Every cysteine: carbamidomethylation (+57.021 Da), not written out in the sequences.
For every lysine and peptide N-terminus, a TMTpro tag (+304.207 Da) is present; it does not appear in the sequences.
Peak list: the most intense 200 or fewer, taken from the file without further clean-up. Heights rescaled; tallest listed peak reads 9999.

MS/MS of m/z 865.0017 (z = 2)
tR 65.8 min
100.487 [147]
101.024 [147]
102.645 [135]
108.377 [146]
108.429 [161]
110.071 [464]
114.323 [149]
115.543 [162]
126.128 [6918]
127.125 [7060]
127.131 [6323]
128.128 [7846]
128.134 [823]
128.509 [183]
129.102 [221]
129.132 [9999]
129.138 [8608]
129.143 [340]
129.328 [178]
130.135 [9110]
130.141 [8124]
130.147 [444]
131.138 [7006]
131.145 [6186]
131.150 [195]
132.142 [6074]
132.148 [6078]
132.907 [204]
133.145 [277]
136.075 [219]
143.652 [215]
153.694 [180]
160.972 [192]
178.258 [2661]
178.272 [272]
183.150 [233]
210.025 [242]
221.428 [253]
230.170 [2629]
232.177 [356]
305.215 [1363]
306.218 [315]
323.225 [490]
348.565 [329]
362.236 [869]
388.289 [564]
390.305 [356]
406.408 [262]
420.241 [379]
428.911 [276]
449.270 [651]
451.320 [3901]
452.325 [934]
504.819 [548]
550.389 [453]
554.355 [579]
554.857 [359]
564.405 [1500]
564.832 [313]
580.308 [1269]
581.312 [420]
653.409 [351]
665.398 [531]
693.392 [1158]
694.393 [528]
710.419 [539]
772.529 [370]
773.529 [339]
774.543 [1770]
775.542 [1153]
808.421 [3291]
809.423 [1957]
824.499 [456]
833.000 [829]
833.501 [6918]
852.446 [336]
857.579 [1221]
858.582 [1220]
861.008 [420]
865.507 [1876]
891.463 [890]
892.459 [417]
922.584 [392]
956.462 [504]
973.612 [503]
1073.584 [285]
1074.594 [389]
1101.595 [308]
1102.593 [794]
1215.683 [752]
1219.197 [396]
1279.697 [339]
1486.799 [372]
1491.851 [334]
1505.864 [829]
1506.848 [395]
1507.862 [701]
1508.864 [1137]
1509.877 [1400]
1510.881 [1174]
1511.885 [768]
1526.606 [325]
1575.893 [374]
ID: GSMIDM(+15.99)PLLK [secure, 99%]
Modifications: oxidation on M6; Matched intensity: 75%; Precursor neutral mass: 1727.989 Da; Order taken from the database: P7-L8
Fragment assignments: tag reporter 129.132, tag reporter 130.135, tag reporter 129.138, tag reporter 130.141, tag reporter 128.128, tag reporter 127.125, tag reporter 131.138, tag reporter 126.128, tag reporter 127.131, tag reporter 131.145, tag reporter 132.148, tag reporter 132.142, y1 451.320, b5 808.421, b5 isotope 809.423, y4 774.543, y2 564.405, intact tag 305.215, b3 580.308, y5-CH4SO 857.579, y5-CH4SO isotope 858.582, b4 693.392, y4 isotope 775.542, y1 isotope 452.325, b6-CH4SO 891.463, b1 362.236, parent-CH4SO++ 833.000, tag reporter 128.134, b2 449.270, a4 665.398, b4 isotope 694.393, tag reporter 130.147, b3 isotope 581.312, b6-CH4SO isotope 892.459, tag reporter 129.143, intact tag isotope 306.218, b8-CH4SO 1101.595, tag reporter 133.145, tag reporter 131.150

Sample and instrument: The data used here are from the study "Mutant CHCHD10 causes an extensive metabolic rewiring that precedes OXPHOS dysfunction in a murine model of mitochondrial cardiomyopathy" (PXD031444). The biological material was derived from Mus musculus. Experimental condition: material: heart. The proteins had been digested by trypsin. Measured on Orbitrap Fusion Lumos (HCD).